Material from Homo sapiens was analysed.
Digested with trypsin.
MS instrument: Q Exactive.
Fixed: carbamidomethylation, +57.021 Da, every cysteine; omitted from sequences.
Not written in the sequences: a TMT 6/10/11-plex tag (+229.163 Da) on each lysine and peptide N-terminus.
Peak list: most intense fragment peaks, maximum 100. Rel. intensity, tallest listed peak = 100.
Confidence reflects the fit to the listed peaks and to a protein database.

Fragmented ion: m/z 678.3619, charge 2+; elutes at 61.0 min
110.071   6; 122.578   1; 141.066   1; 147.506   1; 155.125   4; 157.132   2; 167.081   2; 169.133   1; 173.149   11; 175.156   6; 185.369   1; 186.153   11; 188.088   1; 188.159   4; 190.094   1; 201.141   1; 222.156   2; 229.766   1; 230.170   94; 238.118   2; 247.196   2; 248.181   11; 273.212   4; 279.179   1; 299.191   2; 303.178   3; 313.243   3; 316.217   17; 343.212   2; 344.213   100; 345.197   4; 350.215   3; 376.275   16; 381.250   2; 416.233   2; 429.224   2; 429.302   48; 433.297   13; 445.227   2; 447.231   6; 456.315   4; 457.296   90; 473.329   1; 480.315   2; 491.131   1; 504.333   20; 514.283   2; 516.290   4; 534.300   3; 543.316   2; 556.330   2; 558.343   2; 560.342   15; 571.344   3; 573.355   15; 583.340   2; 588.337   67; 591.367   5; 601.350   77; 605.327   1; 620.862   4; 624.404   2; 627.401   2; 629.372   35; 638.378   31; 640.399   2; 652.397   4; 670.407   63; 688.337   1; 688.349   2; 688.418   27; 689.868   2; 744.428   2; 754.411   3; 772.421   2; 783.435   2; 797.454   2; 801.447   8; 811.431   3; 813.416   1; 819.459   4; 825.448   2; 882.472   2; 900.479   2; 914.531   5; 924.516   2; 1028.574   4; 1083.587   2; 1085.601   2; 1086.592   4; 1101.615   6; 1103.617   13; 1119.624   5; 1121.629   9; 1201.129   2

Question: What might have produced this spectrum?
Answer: NLMPS[+79.9663]AGK
Posterior probability: 99%

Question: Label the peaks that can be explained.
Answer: 230.170 = cleaved tag | 316.217 = a(1) | 344.213 = b(1) | 376.275 = y(1) | 429.302 = a(2) | 433.297 = y(2) | 457.296 = b(2) | 504.333 = y(3) | 560.342 = a(3) | 573.355 = y(4)-H3PO4 | 588.337 = b(3) | 629.372 = precursor-H3PO4^2 | 670.407 = y(5)-H3PO4 | 754.411 = b(5)-H3PO4 | 801.447 = y(6)-H3PO4 | 825.448 = b(6)-H3PO4 | 882.472 = b(7)-H3PO4 | 914.531 = y(7)-H3PO4

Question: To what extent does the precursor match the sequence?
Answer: Taking 678.3616 as the calculated m/z, the error equals +0.5 ppm.

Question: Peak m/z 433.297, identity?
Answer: Peak at m/z 433.297, assigned y(2): the last 2 residues (GK), charge 1+.

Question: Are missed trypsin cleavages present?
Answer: Missed sites: 0.

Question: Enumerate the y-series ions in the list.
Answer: y1, y2 and y3.